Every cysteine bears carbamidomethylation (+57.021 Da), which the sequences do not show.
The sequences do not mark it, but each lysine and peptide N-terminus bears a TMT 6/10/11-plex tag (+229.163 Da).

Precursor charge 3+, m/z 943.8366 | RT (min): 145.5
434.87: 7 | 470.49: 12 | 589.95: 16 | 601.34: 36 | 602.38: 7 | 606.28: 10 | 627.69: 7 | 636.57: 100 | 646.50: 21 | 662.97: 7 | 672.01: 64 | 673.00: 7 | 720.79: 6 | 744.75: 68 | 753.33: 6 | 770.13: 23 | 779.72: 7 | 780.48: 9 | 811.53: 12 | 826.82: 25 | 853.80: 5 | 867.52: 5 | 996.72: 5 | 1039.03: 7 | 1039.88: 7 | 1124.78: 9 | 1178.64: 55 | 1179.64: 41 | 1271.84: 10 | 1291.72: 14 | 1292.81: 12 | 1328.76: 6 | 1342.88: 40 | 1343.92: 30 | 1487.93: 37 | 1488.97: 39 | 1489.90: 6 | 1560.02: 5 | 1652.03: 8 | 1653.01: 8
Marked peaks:
- 606.28: y5+
- 753.33: y6+ +F
- 1178.64: y10+
- 589.95: y10++
- 1291.72: y11+ +L
- 646.50: y11++
- 1487.93: y13+ +PV
- 744.75: y13++
- 853.80: y15++ +FA
- 601.34: b4+
- 811.53: b6+ +PL
- 434.87: b7++ +G
- 470.49: b8++ +A
- 996.72: b9+ +G
- 1124.78: b10+ +Q
- 1271.84: b11+ +F
- 636.57: b11++
- 1342.88: b12+ +A
- 672.01: b12++
- 720.79: b13++ +P
- 770.13: b14++ +V
- 1652.03: b15+ +L
- 826.82: b15++
- 1039.03: b19++
- 662.97: b12-H2O++
- 602.38: b4+ M+1
- 1179.64: y10+ M+1
- 1292.81: y11+ M+1
- 1343.92: b12+ M+1
- 1488.97: y13+ M+1
- 1653.01: b15+ M+1
Best hit: ATAQPLGAGQFAPVLPEQAFGCLTR, probability 0.90
Modifications: only the fixed ones | Chemical formula: C124[13C]4H202N33[15N]O36S | Theoretical neutral mass: 2828.4846 Da | Precursor error: +1.2 ppm | Backbone bonds with an ion: 13 of 24 | From protein: Armadillo-type protein (PAPYR_1914, A0ABQ8URK1) | Residues: 753-777 | Protein's organism: Paratrimastix pyriformis | Residues the ladder does not order: A1-Q4, P5-L6, P16-A19, G21-R25

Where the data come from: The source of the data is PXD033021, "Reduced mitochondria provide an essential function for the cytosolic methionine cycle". Material from Paratrimastix pyriformis was analysed. Sample details: material: cells; tmt channels: differential centrifugation subcellular fractions (LOPIT). The protease used was trypsin. Fragmentation by CID; spectra measured on Orbitrap Fusion. Fragment masses are of low resolution, good to about 0.5 m/z.